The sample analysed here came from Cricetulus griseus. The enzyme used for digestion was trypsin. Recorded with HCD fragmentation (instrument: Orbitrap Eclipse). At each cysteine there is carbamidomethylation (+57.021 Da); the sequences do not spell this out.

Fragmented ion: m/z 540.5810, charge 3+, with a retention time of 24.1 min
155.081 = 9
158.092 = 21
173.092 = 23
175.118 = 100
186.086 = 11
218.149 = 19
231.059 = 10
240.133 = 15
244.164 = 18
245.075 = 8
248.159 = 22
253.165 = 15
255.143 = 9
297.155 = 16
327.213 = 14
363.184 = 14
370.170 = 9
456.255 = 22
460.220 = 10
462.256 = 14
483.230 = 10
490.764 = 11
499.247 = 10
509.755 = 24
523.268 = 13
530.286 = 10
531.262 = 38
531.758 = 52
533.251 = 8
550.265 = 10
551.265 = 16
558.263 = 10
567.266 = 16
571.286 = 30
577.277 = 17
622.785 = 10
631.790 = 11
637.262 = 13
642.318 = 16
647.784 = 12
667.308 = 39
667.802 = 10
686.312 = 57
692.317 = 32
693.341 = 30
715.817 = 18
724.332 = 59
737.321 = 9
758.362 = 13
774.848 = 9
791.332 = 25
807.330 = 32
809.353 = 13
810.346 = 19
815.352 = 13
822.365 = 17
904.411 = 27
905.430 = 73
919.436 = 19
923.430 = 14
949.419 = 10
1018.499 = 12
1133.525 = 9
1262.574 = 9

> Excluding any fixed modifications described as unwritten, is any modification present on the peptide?
No reportable modification.

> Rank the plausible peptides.
  ATNAEDVKEEEGEAK (prob. 99%)

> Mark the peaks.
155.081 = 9 b2-H2O
158.092 = 21 ?
173.092 = 23 b2
175.118 = 100 ?
186.086 = 11 ?
218.149 = 19 y2
231.059 = 10 ?
240.133 = 15 ?
244.164 = 18 ?
245.075 = 8 ?
248.159 = 22 ?
253.165 = 15 ?
255.143 = 9 ?
297.155 = 16 ?
327.213 = 14 ?
363.184 = 14 ?
370.170 = 9 ?
456.255 = 22 ?
460.220 = 10 y8++
462.256 = 14 ?
483.230 = 10 ?
490.764 = 11 ?
499.247 = 10 ?
509.755 = 24 y9++
523.268 = 13 ?
530.286 = 10 ?
531.262 = 38 ?
531.758 = 52 ?
533.251 = 8 y5
550.265 = 10 ?
551.265 = 16 ?
558.263 = 10 y10-H2O++
567.266 = 16 y10++
571.286 = 30 ?
577.277 = 17 ?
622.785 = 10 y11-H2O++
631.790 = 11 y11++
637.262 = 13 ?
642.318 = 16 ?
647.784 = 12 ?
667.308 = 39 y12++
667.802 = 10 ?
686.312 = 57 ?
692.317 = 32 ?
693.341 = 30 ?
715.817 = 18 y13-NH3++
724.332 = 59 y13++
737.321 = 9 b14++
758.362 = 13 ?
774.848 = 9 y14++
791.332 = 25 y7
807.330 = 32 ?
809.353 = 13 ?
810.346 = 19 ?
815.352 = 13 ?
822.365 = 17 ?
904.411 = 27 ?
905.430 = 73 ?
919.436 = 19 y8
923.430 = 14 ?
949.419 = 10 ?
1018.499 = 12 y9
1133.525 = 9 y10
1262.574 = 9 y11
Likely interfering peptide: RVAEDDEDDDVDTK/3 at m/z 541.23, with 248.159 (y2), 327.213 (b3), 363.184 (y3), 456.255 (b4), 462.256 (y4), 577.277 (y5), 686.312 (b6), 807.330 (y7), 815.352 (b7)